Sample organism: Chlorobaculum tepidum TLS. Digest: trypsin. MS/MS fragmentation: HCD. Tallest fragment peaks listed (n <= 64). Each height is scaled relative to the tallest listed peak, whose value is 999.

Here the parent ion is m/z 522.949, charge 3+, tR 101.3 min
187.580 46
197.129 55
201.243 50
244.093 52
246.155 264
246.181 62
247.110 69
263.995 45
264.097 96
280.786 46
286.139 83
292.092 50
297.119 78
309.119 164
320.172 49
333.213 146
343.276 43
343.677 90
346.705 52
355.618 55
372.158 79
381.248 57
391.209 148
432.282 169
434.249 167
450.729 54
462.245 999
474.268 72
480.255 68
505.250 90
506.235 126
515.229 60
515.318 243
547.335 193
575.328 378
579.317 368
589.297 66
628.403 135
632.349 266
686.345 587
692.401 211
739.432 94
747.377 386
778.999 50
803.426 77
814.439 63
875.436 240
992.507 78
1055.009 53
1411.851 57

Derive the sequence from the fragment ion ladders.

The 3+ precursor ion, m/z 522.949, has neutral mass 1565.825 Da.

y-ion ladder, read starting at the C-terminus, from H2O plus a proton (19.018):
y2 246.181: +227.163 = possibly K + V (order not shown)
y3 333.213: +87.032 = S
y4 432.282: +99.069 = V
y5 579.317: +147.035 = M(+15.99)
y6 692.401: +113.084 = L/I
y(n) 992.507: +300.106 = possibly H + Y, or N + W (order not shown)
Difference between MH+ and the last y ion: 574.33 = a gap, not read here

b ladder as read from the N-terminus, with a proton (1.007) as the base:
b2 320.172: +319.165 = possibly R + Y (order not shown)
b3 391.209: +71.037 = A
b4 462.245: +71.036 = A
b5 575.328: +113.083 = L/I
b6 632.349: +57.021 = G
b7 747.377: +115.028 = D
b8 875.436: +128.059 = Q

Partial sequence: [gap 319.165]AALGDQLM(ox)VS[gap 227.163]. L = Leu or Ile.

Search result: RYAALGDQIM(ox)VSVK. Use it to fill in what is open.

RY weighs 319.164, for the gap of 319.165.
VK weighs 227.163, for the gap of 227.163.
Total: 1565.824 Da calculated, 1565.825 Da from the precursor.

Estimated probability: 99%
Ion assignments:
b4: 462.245
b7: 747.377
b5: 575.328
y5: 579.317
b6: 632.349
y5-CH4SO: 515.318
b8: 875.436
y6: 692.401
a5: 547.335
y4: 432.282
a4: 434.249
b3: 391.209
y3: 333.213
y6-CH4SO: 628.403
internal LGD: 286.139
y9: 992.507
y7-NH3: 803.426
internal M(ox)V: 247.110
y2: 246.181
y6²⁺: 346.705
internal DQ: 244.093
b2: 320.172